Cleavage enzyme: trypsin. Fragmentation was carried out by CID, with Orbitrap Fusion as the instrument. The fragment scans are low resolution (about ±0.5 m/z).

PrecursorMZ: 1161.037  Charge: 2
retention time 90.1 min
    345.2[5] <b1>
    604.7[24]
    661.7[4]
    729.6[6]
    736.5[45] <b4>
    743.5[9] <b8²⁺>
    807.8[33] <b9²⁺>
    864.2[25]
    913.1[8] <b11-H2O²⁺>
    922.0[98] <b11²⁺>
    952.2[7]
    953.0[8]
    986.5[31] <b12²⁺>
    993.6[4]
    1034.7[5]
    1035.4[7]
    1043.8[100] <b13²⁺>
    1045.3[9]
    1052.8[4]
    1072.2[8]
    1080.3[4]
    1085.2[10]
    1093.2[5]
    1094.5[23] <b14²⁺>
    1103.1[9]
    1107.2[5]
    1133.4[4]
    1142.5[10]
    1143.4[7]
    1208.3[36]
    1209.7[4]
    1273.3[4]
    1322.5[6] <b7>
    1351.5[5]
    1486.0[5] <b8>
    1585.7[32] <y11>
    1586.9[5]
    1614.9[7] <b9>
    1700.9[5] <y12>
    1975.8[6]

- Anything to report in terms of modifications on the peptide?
  Yes; a TMT 6/10/11-plex tag on the N-terminus and a TMT 6/10/11-plex tag on K5.

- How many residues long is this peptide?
  Length: 15 residues.

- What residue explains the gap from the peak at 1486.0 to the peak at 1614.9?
  That is a gap of 128.9, so it matches glutamate (E) (residue mass 129.0).

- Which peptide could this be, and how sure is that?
  (+229.16)-DIYDK(+229.16)DNYELDEDTD (prob. 0.99)

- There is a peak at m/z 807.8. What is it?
  m/z: 807.8 | Ion: b9²⁺ | Description: the first 9 residues (DIYDKDNYE), charge 2+

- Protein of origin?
  Zinc finger MYM-type protein 2 (ZMYM2, Q9UBW7), residues 1363 to 1377.

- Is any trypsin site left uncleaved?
  1; cleavage was missed after K5.